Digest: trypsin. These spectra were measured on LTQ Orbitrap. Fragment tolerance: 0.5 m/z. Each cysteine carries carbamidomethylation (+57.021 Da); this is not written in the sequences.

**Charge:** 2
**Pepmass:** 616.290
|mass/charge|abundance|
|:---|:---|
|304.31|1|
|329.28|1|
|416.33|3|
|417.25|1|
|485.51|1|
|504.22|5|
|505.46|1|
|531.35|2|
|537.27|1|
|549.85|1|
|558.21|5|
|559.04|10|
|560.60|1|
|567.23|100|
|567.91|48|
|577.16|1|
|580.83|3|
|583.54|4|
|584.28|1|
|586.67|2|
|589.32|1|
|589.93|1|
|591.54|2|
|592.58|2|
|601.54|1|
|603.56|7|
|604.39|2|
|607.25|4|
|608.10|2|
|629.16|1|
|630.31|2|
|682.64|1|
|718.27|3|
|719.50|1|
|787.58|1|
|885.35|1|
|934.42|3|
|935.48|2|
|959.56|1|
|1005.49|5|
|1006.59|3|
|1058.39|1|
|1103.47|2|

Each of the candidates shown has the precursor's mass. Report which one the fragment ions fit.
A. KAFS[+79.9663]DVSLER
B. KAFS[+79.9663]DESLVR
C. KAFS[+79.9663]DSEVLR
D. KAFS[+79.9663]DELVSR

Answer: A

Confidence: firm, 99%
What each peak is: 504.22 y(4) | 718.27 y(6) | 934.42 y(8)-H3PO4 | 1005.49 y(9)-H3PO4 | 416.33 b(4)-H3PO4 | 531.35 b(5)-H3PO4 | 630.31 b(6)-H3PO4 | 959.56 b(9)-H3PO4 | 567.23 precursor-H3PO4++ | 607.25 precursor-H2O++ | 935.48 y(8)-H3PO4 13C | 1006.59 y(9)-H3PO4 13C